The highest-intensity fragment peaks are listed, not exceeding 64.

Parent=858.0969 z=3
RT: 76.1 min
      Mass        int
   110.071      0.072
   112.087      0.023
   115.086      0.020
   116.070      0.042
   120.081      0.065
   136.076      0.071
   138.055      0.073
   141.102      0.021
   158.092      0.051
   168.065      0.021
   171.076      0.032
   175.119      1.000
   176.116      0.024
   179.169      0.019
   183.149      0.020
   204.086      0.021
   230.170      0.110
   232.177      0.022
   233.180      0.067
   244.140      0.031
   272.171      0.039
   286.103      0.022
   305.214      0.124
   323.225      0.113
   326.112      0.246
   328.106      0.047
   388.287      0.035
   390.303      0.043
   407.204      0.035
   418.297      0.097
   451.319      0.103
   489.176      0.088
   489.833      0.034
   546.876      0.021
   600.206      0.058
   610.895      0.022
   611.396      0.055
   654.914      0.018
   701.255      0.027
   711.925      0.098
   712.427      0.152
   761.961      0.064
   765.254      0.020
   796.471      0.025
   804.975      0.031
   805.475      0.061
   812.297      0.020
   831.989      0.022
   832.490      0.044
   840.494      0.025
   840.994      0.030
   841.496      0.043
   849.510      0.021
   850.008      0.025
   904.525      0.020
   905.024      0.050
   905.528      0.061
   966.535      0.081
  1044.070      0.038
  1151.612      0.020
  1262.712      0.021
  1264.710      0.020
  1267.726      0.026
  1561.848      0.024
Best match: [TMTpro]-IQK[TMTpro]LESDVSAQM[Oxidation]EYC[Trioxidation]R (90%)
Molecular formula: C95[13C]14H180N24[15N]4O38S2; Backbone bonds with an ion: 10 of 15; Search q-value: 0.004; Protein: Fibrinogen beta chain (FGB, P02675); Location: 209-224; Neutral mass: 2571.269 Da; Order taken from the database: Q2-K3, L4-E5, S6-D7, V8-S9, M12-E13
Fragment matches:
ion	m/z
R-NH3 immonium	112.087
Y immonium	136.076
y1-NH3	158.092
y1	175.119
cleaved tag	305.214
y2	326.112
a1	390.303
b1	418.297
y3	489.176
b3²⁺	489.833
y4-H2O	600.206
b5²⁺	610.895
y5-CH4SO	701.255
b7²⁺	711.925
b7²⁺ isotope	712.427
y5	765.254
b9²⁺	804.975
b10²⁺	840.494
b10²⁺ isotope	840.994
b10²⁺ 2nd isotope	841.496
b11²⁺	904.525

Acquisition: The sample under study is from Homo sapiens. The digest was prepared with trypsin. Fragmentation: HCD; instrument: Orbitrap Exploris 480.